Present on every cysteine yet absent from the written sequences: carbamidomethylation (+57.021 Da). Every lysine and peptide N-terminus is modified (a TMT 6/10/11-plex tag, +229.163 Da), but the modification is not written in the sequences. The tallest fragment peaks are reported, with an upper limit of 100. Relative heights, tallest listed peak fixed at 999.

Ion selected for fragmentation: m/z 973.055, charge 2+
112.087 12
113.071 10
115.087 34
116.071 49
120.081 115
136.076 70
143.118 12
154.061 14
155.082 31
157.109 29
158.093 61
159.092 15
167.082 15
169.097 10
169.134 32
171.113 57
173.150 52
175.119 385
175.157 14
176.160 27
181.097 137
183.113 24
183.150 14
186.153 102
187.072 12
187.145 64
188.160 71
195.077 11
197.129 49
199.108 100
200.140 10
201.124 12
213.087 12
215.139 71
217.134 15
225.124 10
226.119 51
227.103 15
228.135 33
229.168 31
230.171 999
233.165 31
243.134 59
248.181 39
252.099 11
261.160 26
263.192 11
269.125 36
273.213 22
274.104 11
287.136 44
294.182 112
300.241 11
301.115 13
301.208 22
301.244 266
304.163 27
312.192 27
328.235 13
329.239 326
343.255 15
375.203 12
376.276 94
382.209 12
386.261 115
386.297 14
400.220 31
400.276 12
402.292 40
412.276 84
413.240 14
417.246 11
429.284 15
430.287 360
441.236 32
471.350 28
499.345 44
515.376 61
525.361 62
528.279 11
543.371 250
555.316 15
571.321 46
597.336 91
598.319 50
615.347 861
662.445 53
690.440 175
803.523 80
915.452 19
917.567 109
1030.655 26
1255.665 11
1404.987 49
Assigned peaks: {"y1 +R": 175.119, "y2 +E": 304.163, "y3 +I": 417.246, "y5 +PT": 615.347, "y8 +AND": 915.452, "y11 +LNL": 1255.665, "b1 +V": 329.239, "b2 +T": 430.287, "b3 +L": 543.371, "b4 +F": 690.440, "b5 +L": 803.523, "b6 +N": 917.567, "b7 +L": 1030.655, "y1-H2O": 157.109, "y1-NH3": 158.093, "y2-NH3": 287.136, "y3-NH3": 400.220, "y5-H2O": 597.336, "y5-NH3": 598.319, "b2-H2O": 412.276, "b3-H2O": 525.361, "a1": 301.244, "a2": 402.292, "a3": 515.376, "a4": 662.445, "int PT-CO": 171.113, "int PT-H2O": 181.097, "int TL-CO": 187.145, "int TL-H2O": 197.129, "int PT": 199.108, "int LN-CO": 200.140, "int DP": 213.087, "int TL": 215.139, "int IE-H2O": 225.124, "int LN": 228.135, "int LF-CO": 233.165, "int IE": 243.134, "int LF": 261.160, "int PTI-H2O": 294.182, "int AND": 301.115, "int PTI": 312.192, "int FLN": 375.203, "int PTIE": 441.236, "immonium R-NH3": 112.087, "immonium F": 120.081, "cleaved tag": 230.171}
Candidate: VTLFLNLANDPTIER
Assignment confidence: 99%
PTMs: only the fixed ones | Protein: Vacuolar proton pump subunit B (ATPVB, R1ESF0) | Species: Emiliania huxleyi | Measured neutral mass: 1944.095 Da | Residues the ladder does not order: A8-D10, P11-T12

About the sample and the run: Sample from Emiliania huxleyi. Digest: trypsin. Note that the data were acquired on Q Exactive HF with HCD fragmentation.